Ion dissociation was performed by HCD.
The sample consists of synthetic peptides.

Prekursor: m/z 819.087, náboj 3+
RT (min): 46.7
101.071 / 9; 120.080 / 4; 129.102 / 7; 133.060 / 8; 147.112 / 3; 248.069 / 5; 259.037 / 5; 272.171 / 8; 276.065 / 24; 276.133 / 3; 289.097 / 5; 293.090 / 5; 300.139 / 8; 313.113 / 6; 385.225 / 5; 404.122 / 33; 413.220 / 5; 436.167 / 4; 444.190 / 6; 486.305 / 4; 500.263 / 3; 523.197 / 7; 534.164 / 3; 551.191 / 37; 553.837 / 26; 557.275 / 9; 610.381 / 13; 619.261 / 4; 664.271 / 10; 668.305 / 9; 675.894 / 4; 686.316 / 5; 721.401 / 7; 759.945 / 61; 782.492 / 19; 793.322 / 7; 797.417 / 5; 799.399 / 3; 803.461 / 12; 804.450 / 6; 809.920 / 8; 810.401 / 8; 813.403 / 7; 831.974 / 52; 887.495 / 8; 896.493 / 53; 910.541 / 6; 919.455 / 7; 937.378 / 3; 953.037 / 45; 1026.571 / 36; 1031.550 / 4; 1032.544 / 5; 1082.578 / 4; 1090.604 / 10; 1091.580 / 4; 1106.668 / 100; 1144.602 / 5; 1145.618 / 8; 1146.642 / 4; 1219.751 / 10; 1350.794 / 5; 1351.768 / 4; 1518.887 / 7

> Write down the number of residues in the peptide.
It contains 22 residues.

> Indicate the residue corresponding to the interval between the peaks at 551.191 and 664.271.
With a residue mass of 113.084, leucine or isoleucine (L/I) matches the gap of 113.080.

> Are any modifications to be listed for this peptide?
Yes, specifically carbamidomethylation on C2.

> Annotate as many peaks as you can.
272.171 = y2 | 486.305 = y4 | 782.492 = y7 | 910.541 = y8 | 1106.668 = y10 | 553.837 = y10++ | 1219.751 = y11 | 610.381 = y11++ | 1350.794 = y12 | 675.894 = y12++ | 1518.887 = y14 | 759.945 = y14++ | 803.461 = y15++ | 831.974 = y16++ | 896.493 = y17++ | 953.037 = y18++ | 1026.571 = y19++ | 1090.604 = y20++ | 276.065 = b2 | 404.122 = b3 | 551.191 = b4 | 664.271 = b5 | 793.322 = b6 | 937.378 = b8 | 887.495 = y17-H2O++ | 534.164 = b4-NH3 | 248.069 = a2 | 523.197 = a4 | 813.403 = parent-NH3+++ | 276.133 = int(QF) | 289.097 = int(C[Carbamidomethyl]Q) | 300.139 = int(PAM) | 413.220 = int(PAML) | 436.167 = int(C[Carbamidomethyl]QF) | 101.071 = Imm-Q | 120.080 = Imm-F

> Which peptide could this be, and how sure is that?
DC[Carbamidomethyl]QFLEGSPAMLPVQPAKLTPR (prob. 0.99)